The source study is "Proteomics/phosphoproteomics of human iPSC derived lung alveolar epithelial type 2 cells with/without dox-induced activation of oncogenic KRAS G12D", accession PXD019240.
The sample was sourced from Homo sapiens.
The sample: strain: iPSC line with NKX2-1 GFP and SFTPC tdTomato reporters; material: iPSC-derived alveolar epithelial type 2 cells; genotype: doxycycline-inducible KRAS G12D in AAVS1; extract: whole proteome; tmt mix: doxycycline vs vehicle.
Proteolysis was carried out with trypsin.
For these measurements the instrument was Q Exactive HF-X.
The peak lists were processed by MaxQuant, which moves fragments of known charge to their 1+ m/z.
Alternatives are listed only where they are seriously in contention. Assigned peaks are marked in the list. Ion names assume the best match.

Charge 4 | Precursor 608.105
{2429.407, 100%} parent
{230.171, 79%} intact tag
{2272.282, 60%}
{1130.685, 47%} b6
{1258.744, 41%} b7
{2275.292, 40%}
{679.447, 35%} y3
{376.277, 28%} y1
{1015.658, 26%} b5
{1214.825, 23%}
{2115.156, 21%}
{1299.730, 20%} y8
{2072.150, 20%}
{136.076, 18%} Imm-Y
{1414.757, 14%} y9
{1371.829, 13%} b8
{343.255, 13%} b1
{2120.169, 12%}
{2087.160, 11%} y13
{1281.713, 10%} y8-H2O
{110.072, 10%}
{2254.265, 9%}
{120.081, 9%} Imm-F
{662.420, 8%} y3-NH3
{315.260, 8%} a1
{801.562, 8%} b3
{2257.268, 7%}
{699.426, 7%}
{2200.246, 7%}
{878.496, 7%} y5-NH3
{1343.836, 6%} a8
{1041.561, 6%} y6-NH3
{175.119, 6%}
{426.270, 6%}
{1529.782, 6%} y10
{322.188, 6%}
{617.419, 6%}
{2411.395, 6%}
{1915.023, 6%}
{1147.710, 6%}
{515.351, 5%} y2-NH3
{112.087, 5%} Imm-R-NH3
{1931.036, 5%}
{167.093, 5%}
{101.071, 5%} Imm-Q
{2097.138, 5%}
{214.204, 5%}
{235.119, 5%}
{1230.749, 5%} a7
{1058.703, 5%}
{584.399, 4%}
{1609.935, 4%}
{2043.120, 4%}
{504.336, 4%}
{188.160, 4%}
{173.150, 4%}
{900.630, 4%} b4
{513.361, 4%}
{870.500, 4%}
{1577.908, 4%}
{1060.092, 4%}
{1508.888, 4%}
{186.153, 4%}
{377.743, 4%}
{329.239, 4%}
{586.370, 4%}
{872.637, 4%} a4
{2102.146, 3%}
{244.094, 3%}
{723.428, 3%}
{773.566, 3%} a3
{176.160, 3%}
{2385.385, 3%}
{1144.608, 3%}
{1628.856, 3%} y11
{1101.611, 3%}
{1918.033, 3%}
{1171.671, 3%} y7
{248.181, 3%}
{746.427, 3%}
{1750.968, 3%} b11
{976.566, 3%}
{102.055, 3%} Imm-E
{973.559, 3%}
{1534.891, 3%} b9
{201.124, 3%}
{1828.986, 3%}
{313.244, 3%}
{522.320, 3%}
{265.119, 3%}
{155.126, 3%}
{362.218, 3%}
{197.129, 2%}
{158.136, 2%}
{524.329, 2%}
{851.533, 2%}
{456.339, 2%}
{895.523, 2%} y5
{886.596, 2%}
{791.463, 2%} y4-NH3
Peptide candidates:
1. [TMT6plex]-LTK[TMT6plex]VDDQIYSEFRK[TMT6plex] (very strong, 99%)
PTMs: a TMT 6/10/11-plex tag on the N-terminus, a TMT 6/10/11-plex tag on K3 and a TMT 6/10/11-plex tag on K14 | Chemical formula: C102[13C]12H184N23[15N]3O31 | Monoisotopic mass: 2428.3934 Da | Protein match: Protein PBDC1 (PBDC1, Q9BVG4) | Taxon: Homo sapiens | Precursor neutral mass: 2428.391 Da